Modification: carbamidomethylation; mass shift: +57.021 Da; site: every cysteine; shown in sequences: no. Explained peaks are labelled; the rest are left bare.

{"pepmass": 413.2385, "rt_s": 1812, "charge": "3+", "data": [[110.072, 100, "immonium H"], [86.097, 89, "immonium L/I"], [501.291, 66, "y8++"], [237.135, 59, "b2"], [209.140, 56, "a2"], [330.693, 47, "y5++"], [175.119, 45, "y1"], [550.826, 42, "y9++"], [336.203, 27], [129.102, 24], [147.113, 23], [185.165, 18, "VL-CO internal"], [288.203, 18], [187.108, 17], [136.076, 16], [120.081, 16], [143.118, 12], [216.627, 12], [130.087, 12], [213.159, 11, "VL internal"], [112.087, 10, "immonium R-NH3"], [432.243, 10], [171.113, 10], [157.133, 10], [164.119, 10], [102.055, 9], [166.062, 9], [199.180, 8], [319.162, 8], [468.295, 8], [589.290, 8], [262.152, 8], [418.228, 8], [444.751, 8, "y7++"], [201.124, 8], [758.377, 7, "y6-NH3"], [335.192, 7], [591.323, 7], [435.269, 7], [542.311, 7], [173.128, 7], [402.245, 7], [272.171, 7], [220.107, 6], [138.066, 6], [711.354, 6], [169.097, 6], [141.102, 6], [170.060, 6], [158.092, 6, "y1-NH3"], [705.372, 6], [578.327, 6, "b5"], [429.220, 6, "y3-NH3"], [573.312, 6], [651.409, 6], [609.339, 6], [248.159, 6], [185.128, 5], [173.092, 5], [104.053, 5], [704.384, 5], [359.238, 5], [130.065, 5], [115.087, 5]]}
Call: HVLLDTLRDR 99%
Molecular formula: C53H92N18O16
Bond coverage: 5 of 9
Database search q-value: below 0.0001
Measured neutral mass: 1236.694 Da

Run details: The analysed material came from Frankia alni ACN14a. Experimental condition: strain: ACN14a. The peptides come from proteins digested with trypsin. Instrument = Q Exactive.